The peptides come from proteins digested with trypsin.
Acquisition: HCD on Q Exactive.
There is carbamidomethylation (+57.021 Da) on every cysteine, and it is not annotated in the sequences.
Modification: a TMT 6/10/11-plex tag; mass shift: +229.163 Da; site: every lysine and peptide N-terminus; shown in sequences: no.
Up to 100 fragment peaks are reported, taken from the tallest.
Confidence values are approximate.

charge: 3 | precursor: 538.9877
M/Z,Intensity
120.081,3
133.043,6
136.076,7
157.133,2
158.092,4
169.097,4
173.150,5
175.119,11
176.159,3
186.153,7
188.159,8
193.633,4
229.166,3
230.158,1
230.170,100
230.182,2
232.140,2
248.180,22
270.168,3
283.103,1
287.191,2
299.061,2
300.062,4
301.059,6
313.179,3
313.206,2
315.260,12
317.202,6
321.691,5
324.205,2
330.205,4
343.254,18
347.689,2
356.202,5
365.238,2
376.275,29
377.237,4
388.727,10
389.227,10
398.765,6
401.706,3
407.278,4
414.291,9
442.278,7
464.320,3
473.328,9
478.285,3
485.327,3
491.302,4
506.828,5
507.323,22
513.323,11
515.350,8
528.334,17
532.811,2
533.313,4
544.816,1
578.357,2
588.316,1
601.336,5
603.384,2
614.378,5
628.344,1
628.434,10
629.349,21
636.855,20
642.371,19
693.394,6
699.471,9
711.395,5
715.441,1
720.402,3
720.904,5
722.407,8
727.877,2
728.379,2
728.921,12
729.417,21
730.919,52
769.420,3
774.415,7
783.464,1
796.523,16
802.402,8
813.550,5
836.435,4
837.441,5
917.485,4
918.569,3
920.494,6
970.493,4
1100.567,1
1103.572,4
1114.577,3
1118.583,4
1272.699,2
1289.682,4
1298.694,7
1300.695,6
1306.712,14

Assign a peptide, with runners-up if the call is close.
LANNCPALRK
Probability: 99%

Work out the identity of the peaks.
intact tag	230.17
y1	376.28
y9^2	636.86
b4	642.37
b1	343.25
b3	528.33
y5-NH3	796.52
a1	315.26
y3-NH3	628.43
y4-NH3	699.47
b2	414.29
b5	802.40
y2-NH3	515.35
a5	774.42
immonium C(cam)	133.04
y5-NH3^2	398.77
y5	813.55
a4	614.38
y8^2	601.34
y5^2	407.28
b7	970.49
precursor-NH3^3	533.31
y9	1272.70
y9-NH3^2	628.34

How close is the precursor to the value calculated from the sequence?
Referenced to the computed m/z of 538.9887, the error is -1.8 ppm.

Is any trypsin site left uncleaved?
The chain stayed uncut after R9, which makes 1.